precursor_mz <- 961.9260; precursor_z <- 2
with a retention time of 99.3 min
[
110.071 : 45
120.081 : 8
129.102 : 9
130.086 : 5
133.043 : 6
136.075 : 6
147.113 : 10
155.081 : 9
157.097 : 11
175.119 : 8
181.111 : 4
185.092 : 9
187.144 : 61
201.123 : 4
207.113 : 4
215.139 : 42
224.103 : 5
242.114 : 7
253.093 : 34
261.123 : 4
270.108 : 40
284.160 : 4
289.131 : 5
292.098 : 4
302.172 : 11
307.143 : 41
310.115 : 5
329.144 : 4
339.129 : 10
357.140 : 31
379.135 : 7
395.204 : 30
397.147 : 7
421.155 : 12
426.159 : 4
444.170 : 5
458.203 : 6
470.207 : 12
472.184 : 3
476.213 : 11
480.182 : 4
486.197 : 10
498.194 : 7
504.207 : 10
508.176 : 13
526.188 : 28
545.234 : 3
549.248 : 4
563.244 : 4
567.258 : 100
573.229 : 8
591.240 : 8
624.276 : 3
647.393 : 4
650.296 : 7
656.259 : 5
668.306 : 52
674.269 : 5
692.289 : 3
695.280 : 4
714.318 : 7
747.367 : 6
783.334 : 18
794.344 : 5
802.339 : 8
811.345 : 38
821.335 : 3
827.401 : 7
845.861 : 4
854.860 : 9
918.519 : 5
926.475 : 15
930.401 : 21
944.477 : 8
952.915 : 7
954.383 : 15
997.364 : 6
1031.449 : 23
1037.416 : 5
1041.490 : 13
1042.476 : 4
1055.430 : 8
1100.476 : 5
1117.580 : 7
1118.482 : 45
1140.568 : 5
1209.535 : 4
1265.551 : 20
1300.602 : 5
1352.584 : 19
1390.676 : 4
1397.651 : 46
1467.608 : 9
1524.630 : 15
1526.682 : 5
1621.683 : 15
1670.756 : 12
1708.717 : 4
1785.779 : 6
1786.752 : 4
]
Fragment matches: y1 +R = 175.119 | y3 +GY = 395.204 | y5 +GD = 567.258 | y6 +F = 714.318 | y7 +L = 827.401 | y8 +V = 926.475 | y9 +D = 1041.490 | y10 +V = 1140.568 | y11 +C(+57.02) = 1300.602 | y12 +P = 1397.651 | y13 +E = 1526.682 | y15 +GS = 1670.756 | y16 +D = 1785.779 | b2 +HD = 253.093 | b3 +G = 310.115 | b4 +S = 397.147 | b5 +E = 526.188 | b9 = 997.364 | b11 +VL = 1209.535 | y5-H2O = 549.248 | b3-H2O = 292.098 | b4-H2O = 379.135 | b5-H2O = 508.176 | a5 = 498.194 | prec-H2O(2+) = 952.915 | int PC(+57.02)VD = 472.184 | imm(H) = 110.071 | imm(F) = 120.081 | imm(C(cam)) = 133.043 | imm(Y) = 136.075
Candidates:
  HDGSEPC(+57.02)VDVLFGDGYR | 0.90
Mods: carbamidomethylation on C7 | Elemental formula: C82H119N23O29S | Theoretical neutral mass: 1921.8265 Da | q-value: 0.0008 | Source protein: Large ribosomal subunit protein mL53 (Mrpl53, Q9D1H8) | Neutral mass: 1921.837 Da
Probably co-isolated: TLSPGDSFSTFDTPYC(+57.02)K (2+, m/z 961.93): y1 = 147.113 | b2 = 215.139 | b3 = 302.172 | y2 = 307.143 | y3 = 470.207 | y5 = 668.306 | y6 = 783.334 | y7 = 930.401 | y8 = 1031.449 | y9 = 1118.482 | y10 = 1265.551 | y11 = 1352.584 | y12 = 1467.608 | y13 = 1524.630 | y14 = 1621.683 | y15 = 1708.717

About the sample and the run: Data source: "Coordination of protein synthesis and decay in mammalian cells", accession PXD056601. The sample analysed here came from Mus musculus. The proteins had been digested by trypsin. Run on Orbitrap Exploris 480, fragmented with HCD.